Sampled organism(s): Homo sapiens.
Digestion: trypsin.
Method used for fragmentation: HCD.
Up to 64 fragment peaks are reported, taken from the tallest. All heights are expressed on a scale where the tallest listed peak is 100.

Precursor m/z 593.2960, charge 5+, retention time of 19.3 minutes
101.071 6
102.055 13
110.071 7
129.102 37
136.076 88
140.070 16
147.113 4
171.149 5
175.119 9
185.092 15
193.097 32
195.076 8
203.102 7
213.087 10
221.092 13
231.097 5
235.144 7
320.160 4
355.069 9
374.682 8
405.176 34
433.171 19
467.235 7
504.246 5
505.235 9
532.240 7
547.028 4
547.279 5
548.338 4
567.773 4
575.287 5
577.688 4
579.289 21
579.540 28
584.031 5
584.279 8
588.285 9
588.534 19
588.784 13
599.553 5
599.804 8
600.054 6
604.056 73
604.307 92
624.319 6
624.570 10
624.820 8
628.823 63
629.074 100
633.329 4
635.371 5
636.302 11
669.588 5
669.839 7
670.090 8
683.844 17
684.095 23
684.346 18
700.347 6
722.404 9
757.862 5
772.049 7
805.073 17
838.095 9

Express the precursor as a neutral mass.
Applying (m/z − 1.00728) × 5 yields 2961.444 Da.

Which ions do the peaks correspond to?
102.06 a1; 110.07 Imm-H; 136.08 Imm-Y; 175.12 y1; 203.10 a2; 213.09 b2-H2O; 231.10 b2; 320.16 internal GYV; 374.68 y6++; 433.17 b4-H2O; 467.24 y11+++; 505.24 y4; 532.24 b5-H2O; 547.28 y23^5; 567.77 y9++; 633.33 y5; 636.30 y10++; 700.35 y11++; 757.86 y12++; 772.05 y19+++; 805.07 y20+++; 838.10 y21+++

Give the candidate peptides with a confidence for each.
ETGYVVERPSTTKDKHKEEDKNSER
Est. probability: 99%